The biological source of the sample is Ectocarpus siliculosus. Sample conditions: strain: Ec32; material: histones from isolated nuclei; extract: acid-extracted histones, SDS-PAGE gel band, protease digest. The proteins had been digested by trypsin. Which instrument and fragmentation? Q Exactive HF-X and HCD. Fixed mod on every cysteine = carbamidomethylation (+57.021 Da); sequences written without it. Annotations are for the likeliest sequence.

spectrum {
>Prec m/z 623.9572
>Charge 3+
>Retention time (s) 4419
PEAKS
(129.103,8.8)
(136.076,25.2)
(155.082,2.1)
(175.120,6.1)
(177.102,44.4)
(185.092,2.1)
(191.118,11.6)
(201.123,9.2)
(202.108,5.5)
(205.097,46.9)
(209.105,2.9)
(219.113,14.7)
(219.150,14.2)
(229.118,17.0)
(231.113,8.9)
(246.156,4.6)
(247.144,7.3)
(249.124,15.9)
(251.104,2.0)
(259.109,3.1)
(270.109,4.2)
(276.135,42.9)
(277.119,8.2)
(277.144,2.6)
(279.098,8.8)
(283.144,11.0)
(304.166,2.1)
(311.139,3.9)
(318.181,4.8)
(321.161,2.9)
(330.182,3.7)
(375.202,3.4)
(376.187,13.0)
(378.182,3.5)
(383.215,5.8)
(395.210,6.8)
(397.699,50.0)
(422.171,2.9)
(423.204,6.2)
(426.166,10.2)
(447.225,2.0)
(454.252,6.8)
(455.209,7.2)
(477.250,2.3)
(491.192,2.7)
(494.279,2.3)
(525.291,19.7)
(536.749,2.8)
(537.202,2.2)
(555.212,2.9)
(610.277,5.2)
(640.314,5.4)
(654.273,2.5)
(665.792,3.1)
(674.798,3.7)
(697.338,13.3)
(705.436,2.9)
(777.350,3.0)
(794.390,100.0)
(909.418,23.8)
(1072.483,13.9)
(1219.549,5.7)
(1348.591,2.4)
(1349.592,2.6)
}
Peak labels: 136.08 -> imm(Y), 155.08 -> int. PG, 175.12 -> y1, 177.10 -> a2, 191.12 -> int. FA-CO, 201.12 -> int. VE-CO, 205.10 -> b2, 209.11 -> int. AH, 219.11 -> int. FA, 219.15 -> int. FV-CO, 229.12 -> int. VE, 246.16 -> y2, 247.14 -> int. FV, 249.12 -> int. EF-CO, 251.10 -> int. YD-CO, 259.11 -> int. EF-H2O, 270.11 -> int. DPG, 276.14 -> b3, 277.12 -> int. EF, 279.10 -> int. YD, 283.14 -> int. FY-CO, 311.14 -> int. FY, 318.18 -> int. AFV, 376.19 -> int. FVE, 383.22 -> y3, 395.21 -> a4, 397.70 -> y8^2+, 423.20 -> b4, 426.17 -> int. FYD, 447.23 -> int. AFVE, 454.25 -> y4, 455.21 -> y9^2+, 525.29 -> y5, 536.75 -> y10^2+, 555.21 -> int. EFYD, 610.28 -> y11^2+, 640.31 -> y6, 665.79 -> y12-H2O^2+, 674.80 -> y12^2+, 697.34 -> y7, 794.39 -> y8, 909.42 -> y9, 1072.48 -> y10, 1219.55 -> y11, 1348.59 -> y12, 1349.59 -> y12 isotope
Interpretation: GFAFVEFYDPGDAAHAR (prob. 99%)
Theoretical neutral mass: 1868.8482 Da
Mass error: +0.8 ppm
Explained intensity: 91%
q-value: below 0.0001
Source protein: RRM domain-containing protein (Esi_0212_0057, D7FRC3)
Species: Ectocarpus siliculosus
Measured neutral mass: 1868.850 Da